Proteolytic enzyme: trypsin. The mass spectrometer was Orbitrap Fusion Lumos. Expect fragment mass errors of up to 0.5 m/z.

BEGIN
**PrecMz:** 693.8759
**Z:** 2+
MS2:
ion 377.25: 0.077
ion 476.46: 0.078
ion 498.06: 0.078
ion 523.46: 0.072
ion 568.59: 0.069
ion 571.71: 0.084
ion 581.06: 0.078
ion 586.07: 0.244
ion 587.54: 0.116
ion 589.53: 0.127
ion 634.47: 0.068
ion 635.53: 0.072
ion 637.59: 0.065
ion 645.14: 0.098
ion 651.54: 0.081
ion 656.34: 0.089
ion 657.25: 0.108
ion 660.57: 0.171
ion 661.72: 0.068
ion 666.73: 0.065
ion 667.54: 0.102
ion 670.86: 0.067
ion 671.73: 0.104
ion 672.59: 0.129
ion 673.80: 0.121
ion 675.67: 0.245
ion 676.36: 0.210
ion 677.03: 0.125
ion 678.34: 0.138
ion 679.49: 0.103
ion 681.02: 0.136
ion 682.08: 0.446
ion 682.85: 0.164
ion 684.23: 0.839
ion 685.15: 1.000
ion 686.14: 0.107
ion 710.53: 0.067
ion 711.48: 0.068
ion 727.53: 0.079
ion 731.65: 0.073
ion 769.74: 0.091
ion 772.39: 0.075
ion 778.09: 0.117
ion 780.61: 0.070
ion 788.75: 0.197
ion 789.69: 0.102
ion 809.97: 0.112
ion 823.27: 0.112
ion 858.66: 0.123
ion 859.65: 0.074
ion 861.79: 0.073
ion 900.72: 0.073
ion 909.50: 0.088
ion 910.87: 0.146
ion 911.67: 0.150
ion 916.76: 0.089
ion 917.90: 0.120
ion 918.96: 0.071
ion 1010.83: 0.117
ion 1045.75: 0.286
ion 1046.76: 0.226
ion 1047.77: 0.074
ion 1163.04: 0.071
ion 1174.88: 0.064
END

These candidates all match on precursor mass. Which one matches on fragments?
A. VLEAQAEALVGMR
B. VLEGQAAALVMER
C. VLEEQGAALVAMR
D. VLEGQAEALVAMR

C: VLEEQGAALVAMR.

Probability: 99%
Peak assignments: 377.25 -> y3, 476.46 -> y4, 589.53 -> y5, 660.57 -> y6, 731.65 -> y7, 788.75 -> y8, 916.76 -> y9, 1045.75 -> y10, 523.46 -> y10++, 1174.88 -> y11, 656.34 -> b6, 727.53 -> b7, 911.67 -> b9, 1010.83 -> b10, 635.53 -> y12-H2O++, 710.53 -> b7-NH3, 780.61 -> b8-H2O, 685.15 -> parent-H2O++, 661.72 -> y6 M+1, 789.69 -> y8 M+1, 1046.76 -> y10 M+1